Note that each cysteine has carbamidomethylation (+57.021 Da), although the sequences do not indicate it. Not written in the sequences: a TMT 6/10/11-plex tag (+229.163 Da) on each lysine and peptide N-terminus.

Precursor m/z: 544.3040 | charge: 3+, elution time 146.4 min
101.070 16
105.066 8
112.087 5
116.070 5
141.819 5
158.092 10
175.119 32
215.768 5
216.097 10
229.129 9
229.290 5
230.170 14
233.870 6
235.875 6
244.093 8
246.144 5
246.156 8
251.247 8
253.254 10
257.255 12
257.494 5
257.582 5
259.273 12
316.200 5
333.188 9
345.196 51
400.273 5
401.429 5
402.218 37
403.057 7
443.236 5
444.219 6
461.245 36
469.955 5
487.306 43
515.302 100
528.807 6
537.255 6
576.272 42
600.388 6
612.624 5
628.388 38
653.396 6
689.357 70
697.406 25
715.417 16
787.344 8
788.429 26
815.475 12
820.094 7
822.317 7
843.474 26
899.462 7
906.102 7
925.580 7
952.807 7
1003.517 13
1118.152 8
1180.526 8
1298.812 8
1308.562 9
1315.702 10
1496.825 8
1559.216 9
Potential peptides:
* N[Deamidated]GILSQVLDQSAR: secure, 99%
Modifications: deamidation on N1 | Elemental formula: C66[13C]4H120N19[15N]O24 | Calculated monoisotopic mass: 1629.8889 Da | Precursor error: +0.8 ppm | Backbone bonds with an ion: 12 of 12 | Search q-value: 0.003 | Observed mass: 1629.890 Da | Order not fixed by the main ion series: none
Peak annotations: 101.070 = Q immonium | 112.087 = R-NH3 immonium | 158.092 = y_1-NH3 | 175.119 = y_1 | 216.097 = internal SQ | 229.129 = y_2-NH3 | 230.170 = tag ion | 244.093 = internal DQ | 246.156 = y_2 | 333.188 = y_3 | 345.196 = b_1 | 402.218 = b_2 | 443.236 = y_4-H2O | 444.219 = y_4-NH3 | 461.245 = y_4 | 487.306 = a_3 | 515.302 = b_3 | 576.272 = y_5 | 600.388 = a_4 | 628.388 = b_4 | 689.357 = y_6 | 697.406 = b_5-H2O | 715.417 = b_5 | 788.429 = y_7 | 843.474 = b_6 | 899.462 = y_8-NH3 | 1003.517 = y_9

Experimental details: Taxonomy: Mytilus galloprovincialis. Recorded for this sample: run type: fraction series; material: hemocytes; tmt mix: 5 control and 5 Vibrio splendidus infected pools; fraction: high pH fraction 5. Digestion protease: trypsin. Which instrument? LTQ Orbitrap Elite.